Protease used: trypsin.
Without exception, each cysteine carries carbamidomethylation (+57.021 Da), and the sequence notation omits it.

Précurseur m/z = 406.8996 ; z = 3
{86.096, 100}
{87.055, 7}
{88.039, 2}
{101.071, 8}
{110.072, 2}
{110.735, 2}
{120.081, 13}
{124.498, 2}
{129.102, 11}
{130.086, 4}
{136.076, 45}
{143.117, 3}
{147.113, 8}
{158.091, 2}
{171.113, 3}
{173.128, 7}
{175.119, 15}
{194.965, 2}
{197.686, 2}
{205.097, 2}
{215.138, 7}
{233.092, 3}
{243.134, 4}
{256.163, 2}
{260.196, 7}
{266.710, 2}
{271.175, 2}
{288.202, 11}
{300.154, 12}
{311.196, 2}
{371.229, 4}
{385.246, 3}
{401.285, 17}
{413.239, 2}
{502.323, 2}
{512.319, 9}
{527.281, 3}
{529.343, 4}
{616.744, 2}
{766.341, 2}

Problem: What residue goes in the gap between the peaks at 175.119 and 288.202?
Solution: The interval measures 113.083 and matches leucine or isoleucine (L/I), residue mass 113.084.

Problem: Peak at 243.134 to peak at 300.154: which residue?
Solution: The two peaks differ by 57.020; this matches glycine (G), residue mass 57.021.

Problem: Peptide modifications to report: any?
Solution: None.

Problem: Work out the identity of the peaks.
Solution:
175.119 → y1 +R
288.202 → y2 +L
401.285 → y3 +I
529.343 → y4 +Q
243.134 → b2 +LE
300.154 → b3 +G
413.239 → b4 +L
527.281 → b5 +N
158.091 → y1-NH3
271.175 → y2-NH3
512.319 → y4-NH3
215.138 → a2
385.246 → a4
143.117 → internal-GL-CO
171.113 → internal-GL
86.096 → imm. L/I
87.055 → imm. N
101.071 → imm. Q
136.076 → imm. Y

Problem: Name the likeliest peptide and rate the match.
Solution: LEGLNYQILR, 99%

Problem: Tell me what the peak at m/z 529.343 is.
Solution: m/z 529.343 corresponds to y4, i.e. the last 4 residues (QILR), charge 1+.

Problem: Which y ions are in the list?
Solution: y1, y2, y3 and y4.

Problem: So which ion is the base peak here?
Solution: m/z 86.096 is due to imm. L/I, that is, the immonium ion of leucine or isoleucine.